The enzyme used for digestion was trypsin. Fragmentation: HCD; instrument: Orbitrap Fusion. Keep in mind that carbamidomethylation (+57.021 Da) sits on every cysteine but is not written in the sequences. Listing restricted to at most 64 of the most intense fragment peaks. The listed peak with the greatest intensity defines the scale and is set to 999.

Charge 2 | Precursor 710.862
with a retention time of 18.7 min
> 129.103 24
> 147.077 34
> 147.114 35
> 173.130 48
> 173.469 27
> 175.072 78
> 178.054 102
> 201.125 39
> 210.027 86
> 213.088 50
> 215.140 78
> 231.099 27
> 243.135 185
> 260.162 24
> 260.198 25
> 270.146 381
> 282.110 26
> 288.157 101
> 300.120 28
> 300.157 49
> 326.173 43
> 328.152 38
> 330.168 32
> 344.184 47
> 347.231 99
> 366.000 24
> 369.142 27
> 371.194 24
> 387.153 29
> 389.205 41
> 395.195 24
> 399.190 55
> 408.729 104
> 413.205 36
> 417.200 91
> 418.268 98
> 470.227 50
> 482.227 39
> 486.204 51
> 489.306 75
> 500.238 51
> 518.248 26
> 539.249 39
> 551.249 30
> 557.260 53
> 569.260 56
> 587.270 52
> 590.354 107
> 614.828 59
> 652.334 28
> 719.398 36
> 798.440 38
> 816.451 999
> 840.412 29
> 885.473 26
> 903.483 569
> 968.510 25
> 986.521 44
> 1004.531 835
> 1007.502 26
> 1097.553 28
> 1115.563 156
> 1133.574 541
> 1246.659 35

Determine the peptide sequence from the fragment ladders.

Precursor m/z 710.862 at 2+ works out to 1419.709 Da neutral mass.

y series read C-terminus first; origin at water plus a proton (19.018):
y1 147.114: +128.096 = K
y2 260.198: +113.084 = L/I
y3 347.231: +87.033 = S
y4 418.268: +71.037 = A
y5 489.306: +71.038 = A
y6 590.354: +101.048 = T
y7 719.398: +129.044 = E
y8 816.451: +97.053 = P
y9 903.483: +87.032 = S
y10 1004.531: +101.048 = T
y11 1133.574: +129.043 = E
y12 1246.659: +113.085 = L/I
End of the y ladder to MH+: 174.06 = perhaps S + S

b series, read from the N-terminus, beginning at a proton (1.007):
b2 175.072: +174.065 = perhaps S + S
b3 288.157: +113.085 = L/I
b4 417.200: +129.043 = E
b5 518.248: +101.048 = T

What the steps support is <gap 174.065>LETSPETAASLK; they leave the rest open. Any L could be I.

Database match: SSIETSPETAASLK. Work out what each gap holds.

174.065 Da is SS, whose residues add up to 174.064.
Calculated mass 1419.709 Da; observed 1419.709 Da.

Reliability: 99%
Peak assignments:
m/z 129.103: y1-H2O
m/z 147.077: a2
m/z 147.114: y1
m/z 173.130: int SI-CO
m/z 175.072: b2
m/z 201.125: int SI
m/z 213.088: int ET-H2O
m/z 215.140: int IE-CO
m/z 231.099: int ET
m/z 243.135: int IE
m/z 260.162: a3
m/z 260.198: y2
m/z 270.146: b3-H2O
m/z 288.157: b3
m/z 326.173: int IET-H2O
m/z 328.152: int PET
m/z 330.168: int SIE
m/z 344.184: int IET
m/z 347.231: y3
m/z 389.205: a4
m/z 399.190: b4-H2O
m/z 408.729: y8^2
m/z 417.200: b4
m/z 418.268: y4
m/z 470.227: int PETAA
m/z 489.306: y5
m/z 500.238: b5-H2O
m/z 518.248: b5
m/z 557.260: int PETAAS
m/z 587.270: b6-H2O
m/z 590.354: y6
m/z 614.828: y12-H2O^2
m/z 719.398: y7
m/z 798.440: y8-H2O
m/z 816.451: y8
m/z 885.473: y9-H2O
m/z 903.483: y9
m/z 986.521: y10-H2O
m/z 1004.531: y10
m/z 1115.563: y11-H2O
m/z 1133.574: y11
m/z 1246.659: y12